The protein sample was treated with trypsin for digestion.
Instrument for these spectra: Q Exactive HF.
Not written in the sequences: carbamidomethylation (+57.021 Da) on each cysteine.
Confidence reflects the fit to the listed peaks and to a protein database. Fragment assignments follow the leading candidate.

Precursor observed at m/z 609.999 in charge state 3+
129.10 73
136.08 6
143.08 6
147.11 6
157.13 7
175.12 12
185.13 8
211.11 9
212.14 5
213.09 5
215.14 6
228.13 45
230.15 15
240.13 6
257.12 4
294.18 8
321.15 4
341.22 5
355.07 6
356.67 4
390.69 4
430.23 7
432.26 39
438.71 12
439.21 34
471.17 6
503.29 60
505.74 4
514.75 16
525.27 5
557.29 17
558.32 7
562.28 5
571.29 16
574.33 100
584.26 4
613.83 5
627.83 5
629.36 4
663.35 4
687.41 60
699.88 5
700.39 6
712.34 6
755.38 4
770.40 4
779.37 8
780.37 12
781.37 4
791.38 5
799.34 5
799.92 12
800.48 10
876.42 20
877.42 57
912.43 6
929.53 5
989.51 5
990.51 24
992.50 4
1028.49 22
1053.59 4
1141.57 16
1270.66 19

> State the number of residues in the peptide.
Residue count: 17.

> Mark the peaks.
- y1, 175.12
- y4, 432.26
- y5, 503.29
- y6, 574.33
- y7, 687.41
- y12, 1270.66
- y13 2+, 699.88
- y15 2+, 799.92
- b2, 230.15
- b4, 430.23
- b5, 558.32
- b7, 770.40
- b9, 1028.49
- b9 2+, 514.75
- b10, 1141.57
- b10 2+, 571.29
- b11 2+, 627.83
- b12 2+, 663.35
- b2-H2O, 212.14
- b9-H2O 2+, 505.74
- b10-H2O 2+, 562.28
- internal AA, 143.08
- internal LA-CO, 157.13
- internal LA, 185.13
- internal PD, 213.09
- internal PDEE, 471.17
- internal PDEEI, 584.26
- y13 2+ M+1, 700.39

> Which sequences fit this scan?
TKAEKPDEEILAAGISR
Probability correct: 0.99

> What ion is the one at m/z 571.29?
m/z 571.29 represents b10 2+, namely the first 10 residues (TKAEKPDEEI), charge 2+.